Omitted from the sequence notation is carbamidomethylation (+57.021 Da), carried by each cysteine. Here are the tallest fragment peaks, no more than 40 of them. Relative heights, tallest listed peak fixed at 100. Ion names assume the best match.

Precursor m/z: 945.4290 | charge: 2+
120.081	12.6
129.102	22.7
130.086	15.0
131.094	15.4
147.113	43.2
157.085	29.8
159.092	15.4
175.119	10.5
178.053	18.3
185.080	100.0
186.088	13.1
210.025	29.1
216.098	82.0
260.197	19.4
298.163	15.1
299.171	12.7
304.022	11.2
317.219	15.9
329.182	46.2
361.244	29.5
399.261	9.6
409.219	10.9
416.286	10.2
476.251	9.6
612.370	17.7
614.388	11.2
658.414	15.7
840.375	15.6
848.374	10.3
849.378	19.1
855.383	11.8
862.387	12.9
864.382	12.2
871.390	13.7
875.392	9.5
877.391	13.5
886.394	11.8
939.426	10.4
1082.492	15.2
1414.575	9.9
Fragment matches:
imm. F 120.08
y1-H2O 129.10
y1-NH3 130.09
y1 147.11
b2 216.10
y2 260.20
b3 329.18
y3 361.24
b4 476.25
y6 658.41
Rank 1: SQIFSTASDNQPTVTIK, carrying an iron(III) ion in place of three protons (+52.911 Da) at an undetermined site (low, 40%)

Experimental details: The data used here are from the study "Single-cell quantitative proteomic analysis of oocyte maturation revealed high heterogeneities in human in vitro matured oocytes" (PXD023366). Sample source (organism): Homo sapiens. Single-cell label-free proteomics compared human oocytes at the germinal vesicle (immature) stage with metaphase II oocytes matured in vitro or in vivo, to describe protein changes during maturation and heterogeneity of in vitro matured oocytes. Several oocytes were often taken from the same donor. Conditions of this sample: material: oocyte (single cell); time: metaphase II; treatment: in vitro maturation. Protease used: trypsin. Run on Q Exactive HF, fragmented with HCD.